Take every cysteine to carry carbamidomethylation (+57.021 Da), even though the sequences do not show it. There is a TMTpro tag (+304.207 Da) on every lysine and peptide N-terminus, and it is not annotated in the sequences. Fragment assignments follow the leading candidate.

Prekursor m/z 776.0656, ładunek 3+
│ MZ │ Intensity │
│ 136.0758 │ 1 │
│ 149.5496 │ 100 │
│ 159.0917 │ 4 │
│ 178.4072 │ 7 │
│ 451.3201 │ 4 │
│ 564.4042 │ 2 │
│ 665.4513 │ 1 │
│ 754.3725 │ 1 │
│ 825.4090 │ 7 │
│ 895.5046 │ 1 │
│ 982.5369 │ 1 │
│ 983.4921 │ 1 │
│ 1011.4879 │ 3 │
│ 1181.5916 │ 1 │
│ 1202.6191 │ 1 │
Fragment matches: y1 +K (451.32); y2 +L (564.40); y3 +T (665.45); y5 +DD (895.50); y6 +S (982.54); y8 +GY (1202.62); b4 (754.37); b5 +A (825.41); b6 +W (1011.49); b8 +LG (1181.59); a6 (983.49); immonium Y (136.08); immonium W (159.09)
Peptide: TTSCAWLGYSDDTLK - 99%
Error: -2.5 ppm; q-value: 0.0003; From protein: Mitochondrial enolase superfamily member 1 (ENOSF1, Q7L5Y1); Residues: 191-205; Species: Homo sapiens; Cleavage: one end was not made by the enzyme

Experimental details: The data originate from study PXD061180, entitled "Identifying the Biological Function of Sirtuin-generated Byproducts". The sample was taken from Homo sapiens. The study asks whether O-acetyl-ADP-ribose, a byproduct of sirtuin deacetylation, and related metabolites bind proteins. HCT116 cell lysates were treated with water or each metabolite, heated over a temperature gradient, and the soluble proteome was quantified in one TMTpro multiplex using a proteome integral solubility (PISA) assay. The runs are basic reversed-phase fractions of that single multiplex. The sample: strain: HCT116; material: cell lysate; extract: soluble fraction after 48-58 °C heat gradient; multiplexed treatments: water control, O-acetyl-ADP-ribose, ADP-ribose, nicotinamide, NAD, AMP (1 mM each). The protein sample was treated with trypsin for digestion. Recorded with HCD fragmentation (instrument: Orbitrap Fusion Lumos).